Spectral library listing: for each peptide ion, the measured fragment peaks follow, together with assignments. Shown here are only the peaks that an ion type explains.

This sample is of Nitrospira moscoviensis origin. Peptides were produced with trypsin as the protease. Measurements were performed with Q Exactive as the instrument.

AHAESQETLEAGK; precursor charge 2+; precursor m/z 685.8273
pic 110.071 / 16 imm. H
pic 129.102 / 15 y(1)-H2O
pic 130.087 / 6 y(1)-NH3
pic 147.112 / 10 y(1)
pic 181.107 / 29 a(2)
pic 204.133 / 19 y(2)
pic 209.102 / 100 b(2)
pic 275.170 / 21 y(3)
pic 280.139 / 27 b(3)
pic 404.213 / 10 y(4)
pic 409.181 / 6 b(4)
pic 618.341 / 6 y(6)
pic 962.475 / 6 y(9)
pic 1091.511 / 8 y(10)
pic 1162.550 / 21 y(11)
Match confidence: very high